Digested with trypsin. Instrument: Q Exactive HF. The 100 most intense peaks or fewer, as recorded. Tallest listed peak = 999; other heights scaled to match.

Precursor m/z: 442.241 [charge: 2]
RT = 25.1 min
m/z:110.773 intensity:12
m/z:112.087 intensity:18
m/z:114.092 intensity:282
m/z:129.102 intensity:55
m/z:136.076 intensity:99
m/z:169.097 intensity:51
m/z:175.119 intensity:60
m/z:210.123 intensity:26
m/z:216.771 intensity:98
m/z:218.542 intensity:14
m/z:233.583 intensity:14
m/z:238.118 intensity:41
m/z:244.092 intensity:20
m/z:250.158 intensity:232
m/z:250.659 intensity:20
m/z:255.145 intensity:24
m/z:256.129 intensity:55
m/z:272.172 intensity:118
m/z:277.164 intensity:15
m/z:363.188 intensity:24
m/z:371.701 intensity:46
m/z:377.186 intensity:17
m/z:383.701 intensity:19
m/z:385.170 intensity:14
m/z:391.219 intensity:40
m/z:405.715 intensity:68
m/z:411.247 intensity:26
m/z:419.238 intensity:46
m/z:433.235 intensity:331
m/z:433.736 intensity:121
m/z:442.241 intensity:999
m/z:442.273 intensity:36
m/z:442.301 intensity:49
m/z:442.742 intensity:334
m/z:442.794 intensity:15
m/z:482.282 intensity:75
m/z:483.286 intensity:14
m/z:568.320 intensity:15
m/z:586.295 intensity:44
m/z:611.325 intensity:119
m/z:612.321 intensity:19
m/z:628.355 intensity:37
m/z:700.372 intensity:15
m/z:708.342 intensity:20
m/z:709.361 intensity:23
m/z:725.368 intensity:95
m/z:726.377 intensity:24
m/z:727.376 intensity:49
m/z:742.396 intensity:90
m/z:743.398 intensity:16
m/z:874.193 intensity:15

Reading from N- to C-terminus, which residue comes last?
It is arginine (R).

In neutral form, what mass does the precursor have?
The expression (m/z − 1.00728) × 2 evaluates to 882.467 Da.

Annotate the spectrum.
175.119 (y(1)), 272.172 (y(2)), 250.158 (y(4)^2), 628.355 (y(5)), 742.396 (y(6)), 371.701 (y(6)^2), 256.129 (b(2)), 385.170 (b(3)), 709.361 (b(6)), 255.145 (y(2)-NH3), 411.247 (y(3)-NH3), 482.282 (y(4)-NH3), 611.325 (y(5)-NH3), 725.368 (y(6)-NH3), 363.188 (y(6)-NH3^2), 238.118 (b(2)-H2O), 114.092 (a(1)), 433.235 (parent-H2O^2), 442.241 (parent^2), 244.092 (internal NE), 112.087 (imm. R-NH3), 250.659 (y(4)^2 isotope), 433.736 (parent-H2O^2 isotope), 442.742 (parent^2 isotope), 483.286 (y(4)-NH3 isotope), 726.377 (y(6)-NH3 isotope), 743.398 (y(6) isotope)

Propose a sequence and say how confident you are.
* (ac)-VNEARPR: 90%

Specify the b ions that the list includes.
b2, b3 and b6.

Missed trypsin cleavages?
None.

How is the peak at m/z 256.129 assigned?
At m/z 256.129 the ion is b(2), which denotes the first 2 residues (VN), charge 1+.